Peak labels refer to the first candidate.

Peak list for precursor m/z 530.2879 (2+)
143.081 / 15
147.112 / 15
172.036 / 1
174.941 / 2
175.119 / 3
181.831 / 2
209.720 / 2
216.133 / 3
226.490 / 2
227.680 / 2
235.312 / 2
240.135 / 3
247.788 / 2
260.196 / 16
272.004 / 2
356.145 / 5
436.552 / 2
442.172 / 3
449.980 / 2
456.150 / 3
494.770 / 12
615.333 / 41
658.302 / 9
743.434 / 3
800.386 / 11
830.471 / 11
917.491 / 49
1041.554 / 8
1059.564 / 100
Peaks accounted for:
  147.112 y1 +K
  260.196 y2 +I
  615.333 y5 +PEE
  743.434 y6 +K
  830.471 y7 +S
  917.491 y8 +S
  494.770 y9++ +A
  143.081 b2 +AA
  800.386 b8
  1059.564 precursor
  216.133 internal-SK
  356.145 internal-PEE
Peptide matches:
- AASSKPEEIK (confidence 0.99)
Elemental formula: C45H78N12O17
Calculated mass: 1058.5608 Da
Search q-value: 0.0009
Neutral mass: 1058.561 Da
Residues the ladder does not order: P6-E8

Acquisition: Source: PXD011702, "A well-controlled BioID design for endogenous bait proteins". Source organism: Homo sapiens. Enzymatic digestion was performed using trypsin. Mass spectrometer used: Q Exactive. Fragments with a clear isotope pattern were recalculated as singly charged ions.